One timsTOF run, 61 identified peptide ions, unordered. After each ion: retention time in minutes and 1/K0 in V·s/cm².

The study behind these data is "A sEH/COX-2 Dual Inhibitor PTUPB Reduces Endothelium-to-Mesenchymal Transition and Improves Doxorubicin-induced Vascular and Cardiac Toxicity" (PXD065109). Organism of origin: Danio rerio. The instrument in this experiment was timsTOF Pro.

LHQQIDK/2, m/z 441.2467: 15.9 min, 1/K0 0.760
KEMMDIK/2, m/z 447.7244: 23.0 min, 1/K0 0.764
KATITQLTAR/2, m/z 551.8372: 25.2 min, 1/K0 0.884
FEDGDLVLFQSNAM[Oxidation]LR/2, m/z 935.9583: 66.9 min, 1/K0 1.088
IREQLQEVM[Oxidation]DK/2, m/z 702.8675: 23.8 min, 1/K0 0.947
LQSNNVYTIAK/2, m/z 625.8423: 29.3 min, 1/K0 0.900
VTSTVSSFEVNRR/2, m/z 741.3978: 27.6 min, 1/K0 1.006
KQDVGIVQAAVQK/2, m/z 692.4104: 28.0 min, 1/K0 0.953
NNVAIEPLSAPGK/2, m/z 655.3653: 52.2 min, 1/K0 0.898
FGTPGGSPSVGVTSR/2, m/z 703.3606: 47.4 min, 1/K0 0.914
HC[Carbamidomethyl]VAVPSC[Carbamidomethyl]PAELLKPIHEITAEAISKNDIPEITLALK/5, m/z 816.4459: 69.6 min, 1/K0 1.026
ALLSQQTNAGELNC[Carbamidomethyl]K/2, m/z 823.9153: 48.7 min, 1/K0 1.039
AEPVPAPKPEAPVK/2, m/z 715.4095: 58.3 min, 1/K0 0.979
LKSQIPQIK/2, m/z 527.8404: 27.9 min, 1/K0 0.842
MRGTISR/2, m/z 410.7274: 16.5 min, 1/K0 0.736
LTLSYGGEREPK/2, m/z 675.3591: 63.5 min, 1/K0 0.970
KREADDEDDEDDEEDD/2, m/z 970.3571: 15.9 min, 1/K0 1.037
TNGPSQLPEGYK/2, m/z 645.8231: 26.6 min, 1/K0 0.891
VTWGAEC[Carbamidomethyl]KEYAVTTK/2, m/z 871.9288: 63.5 min, 1/K0 1.136
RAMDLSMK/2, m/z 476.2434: 25.1 min, 1/K0 0.801
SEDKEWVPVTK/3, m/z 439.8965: 28.4 min, 1/K0 0.739
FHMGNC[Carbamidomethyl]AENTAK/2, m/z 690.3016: 21.9 min, 1/K0 0.931
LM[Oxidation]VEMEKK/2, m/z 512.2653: 22.8 min, 1/K0 0.839
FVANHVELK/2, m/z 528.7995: 27.0 min, 1/K0 0.866
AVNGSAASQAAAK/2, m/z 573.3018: 17.7 min, 1/K0 0.850
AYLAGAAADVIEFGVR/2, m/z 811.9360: 67.6 min, 1/K0 1.039
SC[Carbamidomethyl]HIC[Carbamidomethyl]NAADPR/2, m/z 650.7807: 19.6 min, 1/K0 0.906
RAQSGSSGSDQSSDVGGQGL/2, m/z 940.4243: 23.1 min, 1/K0 1.052
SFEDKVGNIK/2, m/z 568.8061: 26.6 min, 1/K0 0.859
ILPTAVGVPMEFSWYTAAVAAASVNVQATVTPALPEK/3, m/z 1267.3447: 68.1 min, 1/K0 1.367
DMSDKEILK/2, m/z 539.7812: 26.2 min, 1/K0 0.845
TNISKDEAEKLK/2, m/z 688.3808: 21.5 min, 1/K0 0.957
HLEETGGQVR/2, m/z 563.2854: 18.4 min, 1/K0 0.838
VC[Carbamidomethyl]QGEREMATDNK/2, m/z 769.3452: 18.1 min, 1/K0 0.981
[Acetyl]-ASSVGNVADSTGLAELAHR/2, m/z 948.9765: 57.8 min, 1/K0 1.185
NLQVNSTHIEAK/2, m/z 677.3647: 25.1 min, 1/K0 0.988
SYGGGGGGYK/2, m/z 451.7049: 17.1 min, 1/K0 0.740
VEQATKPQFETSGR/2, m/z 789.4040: 23.0 min, 1/K0 0.997
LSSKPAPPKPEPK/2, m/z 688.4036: 19.8 min, 1/K0 0.938
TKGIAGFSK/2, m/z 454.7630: 23.0 min, 1/K0 0.772
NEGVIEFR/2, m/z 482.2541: 32.5 min, 1/K0 0.797
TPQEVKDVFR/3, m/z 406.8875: 29.3 min, 1/K0 0.710
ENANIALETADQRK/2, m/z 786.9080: 26.4 min, 1/K0 1.023
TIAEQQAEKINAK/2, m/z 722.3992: 23.0 min, 1/K0 1.005
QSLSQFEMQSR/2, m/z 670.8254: 50.7 min, 1/K0 0.916
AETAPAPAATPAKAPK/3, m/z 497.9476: 22.0 min, 1/K0 0.861
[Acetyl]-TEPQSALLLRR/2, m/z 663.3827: 57.8 min, 1/K0 0.953
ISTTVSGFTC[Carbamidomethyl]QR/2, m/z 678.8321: 48.8 min, 1/K0 0.918
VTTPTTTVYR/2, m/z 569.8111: 26.4 min, 1/K0 0.850
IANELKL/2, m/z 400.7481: 34.9 min, 1/K0 0.720
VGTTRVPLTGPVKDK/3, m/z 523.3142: 26.8 min, 1/K0 0.792
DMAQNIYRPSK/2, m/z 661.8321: 26.5 min, 1/K0 0.917
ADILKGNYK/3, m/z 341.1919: 24.7 min, 1/K0 0.683
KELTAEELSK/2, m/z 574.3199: 23.5 min, 1/K0 0.854
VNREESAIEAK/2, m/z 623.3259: 19.5 min, 1/K0 0.926
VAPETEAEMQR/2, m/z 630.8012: 23.1 min, 1/K0 0.878
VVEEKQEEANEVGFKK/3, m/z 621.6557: 23.1 min, 1/K0 0.859
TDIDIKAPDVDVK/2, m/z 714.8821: 62.0 min, 1/K0 0.981
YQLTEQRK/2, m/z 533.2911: 19.8 min, 1/K0 0.851
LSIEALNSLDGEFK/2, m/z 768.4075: 67.4 min, 1/K0 1.001
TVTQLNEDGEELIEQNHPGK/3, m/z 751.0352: 60.7 min, 1/K0 0.932